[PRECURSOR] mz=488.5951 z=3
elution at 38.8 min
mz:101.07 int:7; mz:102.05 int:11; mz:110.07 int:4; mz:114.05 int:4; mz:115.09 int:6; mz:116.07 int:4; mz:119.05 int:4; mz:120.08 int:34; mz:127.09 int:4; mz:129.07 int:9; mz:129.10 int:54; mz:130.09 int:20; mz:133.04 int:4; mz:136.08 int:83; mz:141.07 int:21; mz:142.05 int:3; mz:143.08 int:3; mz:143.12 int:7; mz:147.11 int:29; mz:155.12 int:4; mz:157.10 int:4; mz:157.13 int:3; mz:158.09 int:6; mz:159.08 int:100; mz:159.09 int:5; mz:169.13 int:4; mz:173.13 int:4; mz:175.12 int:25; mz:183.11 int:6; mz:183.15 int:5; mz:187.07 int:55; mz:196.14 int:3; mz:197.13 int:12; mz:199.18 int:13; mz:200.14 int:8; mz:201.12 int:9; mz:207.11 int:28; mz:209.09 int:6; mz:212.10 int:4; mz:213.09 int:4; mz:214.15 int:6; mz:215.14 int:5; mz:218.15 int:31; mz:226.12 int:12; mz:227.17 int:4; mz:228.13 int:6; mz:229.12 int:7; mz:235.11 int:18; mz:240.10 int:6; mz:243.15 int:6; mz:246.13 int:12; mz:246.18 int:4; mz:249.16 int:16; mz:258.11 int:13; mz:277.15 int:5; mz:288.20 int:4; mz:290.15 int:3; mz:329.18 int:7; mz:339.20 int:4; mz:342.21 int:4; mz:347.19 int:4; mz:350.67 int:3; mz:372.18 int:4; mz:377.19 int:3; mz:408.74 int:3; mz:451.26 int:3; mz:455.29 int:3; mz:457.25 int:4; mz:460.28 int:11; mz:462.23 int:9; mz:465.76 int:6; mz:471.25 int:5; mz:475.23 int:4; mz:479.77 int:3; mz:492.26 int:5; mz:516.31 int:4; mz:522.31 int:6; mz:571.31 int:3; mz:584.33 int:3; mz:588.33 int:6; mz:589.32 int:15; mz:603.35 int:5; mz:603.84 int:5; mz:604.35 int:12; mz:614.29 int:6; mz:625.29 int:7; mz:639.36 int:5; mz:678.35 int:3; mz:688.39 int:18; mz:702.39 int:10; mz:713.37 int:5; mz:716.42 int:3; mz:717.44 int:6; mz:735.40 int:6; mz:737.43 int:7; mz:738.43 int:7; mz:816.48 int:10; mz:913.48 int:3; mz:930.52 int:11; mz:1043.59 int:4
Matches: {"DAAYLNKVELEAK": "99%"}
Elemental formula: C65H106N16O22
Calculated mass: 1462.7668 Da
Mass error: -2.2 ppm
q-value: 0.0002
Protein match: Keratin, type II cytoskeletal 4 (KRT4, P19013)
Annotated peaks:
159.08  a2
136.08  immonium Y
187.07  b2
129.10  y1-H2O
218.15  y2
147.11  y1
207.11  int(AY-CO)
130.09  y1-NH3
235.11  int(AY)
688.39  y6
249.16  int(YL-CO)
589.32  y5
258.11  b3
930.52  y8
102.05  immonium E
460.28  y4
816.48  y7
201.12  y2-NH3
200.14  y2-H2O
329.18  y3-H2O
229.12  int(VE)
243.15  int(NK)
465.76  y8²⁺
115.09  int(AA-CO)
522.31  y9²⁺
240.10  b3-H2O
228.13  int(LN)
277.15  int(YL)
603.84  y10²⁺
639.36  y11²⁺
347.19  y3
457.25  y8-NH3²⁺
342.21  int(NKV)
372.18  int(ELE)
571.31  y5-H2O
408.74  y7²⁺
143.08  int(AA)
455.29  int(LNKV)

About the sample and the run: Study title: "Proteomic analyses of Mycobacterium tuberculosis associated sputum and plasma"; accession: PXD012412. Species listed for the study: Mycobacterium tuberculosis and Homo sapiens. Proteins digested by filter-aided sample preparation (FASP) with trypsin; shotgun LC-MS/MS on an Ultimate 3000 nano-LC coupled to a Q Exactive mass spectrometer, data-dependent acquisition. Sample details: extract: FASP tryptic digest. Proteins were subjected to digestion with trypsin. Run on Q Exactive, fragmented with HCD.